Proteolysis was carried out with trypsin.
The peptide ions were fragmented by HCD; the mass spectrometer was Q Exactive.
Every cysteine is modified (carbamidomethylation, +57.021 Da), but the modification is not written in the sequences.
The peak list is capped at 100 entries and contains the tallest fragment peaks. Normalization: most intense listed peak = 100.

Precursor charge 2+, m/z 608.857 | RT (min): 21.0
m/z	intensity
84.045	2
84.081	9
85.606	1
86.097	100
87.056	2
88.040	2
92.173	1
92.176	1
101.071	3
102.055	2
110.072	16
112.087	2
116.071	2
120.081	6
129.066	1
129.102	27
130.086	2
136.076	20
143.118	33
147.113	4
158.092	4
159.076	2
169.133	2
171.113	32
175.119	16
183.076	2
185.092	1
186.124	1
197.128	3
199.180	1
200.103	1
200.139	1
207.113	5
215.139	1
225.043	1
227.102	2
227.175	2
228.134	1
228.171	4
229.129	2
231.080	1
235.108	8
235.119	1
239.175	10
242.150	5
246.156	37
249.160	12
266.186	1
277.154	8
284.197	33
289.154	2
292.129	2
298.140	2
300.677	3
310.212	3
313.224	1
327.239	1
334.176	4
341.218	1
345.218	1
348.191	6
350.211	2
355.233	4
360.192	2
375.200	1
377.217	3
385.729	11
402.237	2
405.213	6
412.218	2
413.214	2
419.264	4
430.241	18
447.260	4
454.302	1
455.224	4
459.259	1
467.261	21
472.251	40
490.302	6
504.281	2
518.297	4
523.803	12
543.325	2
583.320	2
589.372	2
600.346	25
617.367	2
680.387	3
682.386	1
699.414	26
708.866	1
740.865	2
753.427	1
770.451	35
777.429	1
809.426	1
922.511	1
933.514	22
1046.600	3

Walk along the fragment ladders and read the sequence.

For the precursor at m/z 608.857 in charge state 2+, the neutral mass is 1215.699 Da.

y-ion series, C-terminus onward, starting at 19.018 (water plus a proton):
y1 175.119: +156.101 = R
y2 246.156: +71.037 = A
y3 375.200: +129.044 = E
y4 472.251: +97.051 = P
y5 600.346: +128.095 = K
y6 699.414: +99.068 = V
y7 770.451: +71.037 = A
y8 933.514: +163.063 = Y
y9 1046.600: +113.086 = L/I
Between the last y ion and the whole peptide (MH+): 170.11 = a gap that could be A + V, or G + L/I

Stepping through the b ions from the N-terminus, beginning from a proton (1.007):
b2 171.113: +170.106 = a gap that could be A + V, or G + L/I
b3 284.197: +113.084 = L/I
b4 447.260: +163.063 = Y
b5 518.297: +71.037 = A
b6 617.367: +99.070 = V

From these steps alone: [170.106 Da]LYAVKPEAR. L stands for leucine or isoleucine, which have the same mass.

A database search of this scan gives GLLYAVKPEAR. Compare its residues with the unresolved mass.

GL accounts for the 170.106 gap (calc. 170.106).
Its calculated mass is 1215.698 Da, and the precursor gives 1215.699.

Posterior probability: 99%
Annotated peaks:
y1 175.119
y2 246.156
y3 375.200
y4 472.251
y5 600.346
y5^2 300.677
y6 699.414
y6^2 350.211
y7 770.451
y7^2 385.729
y8 933.514
y8^2 467.261
y9 1046.600
y9^2 523.803
b2 171.113
b3 284.197
b4 447.260
b5 518.297
b6 617.367
y1-NH3 158.092
y2-NH3 229.129
y4-NH3 455.224
y5-NH3 583.320
y6-NH3 682.386
y7-NH3 753.427
y7-NH3^2 377.217
b3-H2O 266.186
a2 143.118
a4 419.264
a5 490.302
a6 589.372
int. LL-CO 199.180
int. YA-CO 207.113
int. PE 227.102
int. LL 227.175
int. VK 228.171
int. YA 235.108
int. LY-CO 249.160
int. LY 277.154
int. PEA 298.140
int. YAV 334.176
int. LYA 348.191
imm. E-H2O 84.045
imm. K-NH3 84.081
imm. L/I 86.097
imm. E 102.055
imm. R-NH3 112.087
imm. Y 136.076